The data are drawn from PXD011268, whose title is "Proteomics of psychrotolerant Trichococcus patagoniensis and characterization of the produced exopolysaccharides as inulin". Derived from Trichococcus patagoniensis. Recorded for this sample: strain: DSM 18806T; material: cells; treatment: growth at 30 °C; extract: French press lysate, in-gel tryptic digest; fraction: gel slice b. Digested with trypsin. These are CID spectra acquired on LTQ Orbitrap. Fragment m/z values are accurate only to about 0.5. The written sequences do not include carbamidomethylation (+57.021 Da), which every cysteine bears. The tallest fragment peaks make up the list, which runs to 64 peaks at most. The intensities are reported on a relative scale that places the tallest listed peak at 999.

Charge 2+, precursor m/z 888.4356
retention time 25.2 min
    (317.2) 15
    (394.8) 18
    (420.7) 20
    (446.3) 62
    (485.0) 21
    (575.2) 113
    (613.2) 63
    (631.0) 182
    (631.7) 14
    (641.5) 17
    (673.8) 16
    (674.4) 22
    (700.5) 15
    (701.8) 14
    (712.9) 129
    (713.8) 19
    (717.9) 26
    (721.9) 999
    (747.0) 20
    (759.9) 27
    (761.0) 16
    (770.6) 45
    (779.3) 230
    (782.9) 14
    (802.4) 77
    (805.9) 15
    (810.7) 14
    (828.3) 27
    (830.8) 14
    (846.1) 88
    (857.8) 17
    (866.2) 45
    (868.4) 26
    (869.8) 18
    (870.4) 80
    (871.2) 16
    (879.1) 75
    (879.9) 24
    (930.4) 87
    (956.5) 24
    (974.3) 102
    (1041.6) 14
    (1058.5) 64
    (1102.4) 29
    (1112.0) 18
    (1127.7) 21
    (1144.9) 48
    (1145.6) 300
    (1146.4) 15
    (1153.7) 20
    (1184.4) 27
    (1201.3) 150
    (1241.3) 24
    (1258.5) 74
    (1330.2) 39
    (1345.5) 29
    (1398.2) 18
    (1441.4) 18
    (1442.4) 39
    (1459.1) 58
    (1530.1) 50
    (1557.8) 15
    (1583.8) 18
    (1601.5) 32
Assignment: FADPSLSQQQVEEAAR
Probability: 0.99
Competing matches: none
Error: +4.5 ppm; Intensity explained: 73%; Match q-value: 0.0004; Protein: ATP-binding cassette subfamily B protein (C8U37_10919, A0A2T5IKA6)
What each peak is: y4 (446.3) | y5 (575.2) | b6-18 (613.2) | b6 (631.0) | y6 (674.4) | y13-18(2+) (712.9) | y13(2+) (721.9) | y14(2+) (779.3) | y7 (802.4) | b8-18 (828.3) | b8 (846.1) | y8 (930.4) | b9-18 (956.5) | b9 (974.3) | y9 (1058.5) | b10 (1102.4) | y10 (1145.6) | y10 isotope (1146.4) | b11-17 (1184.4) | b11 (1201.3) | y11 (1258.5) | y12 (1345.5) | b15 (1601.5)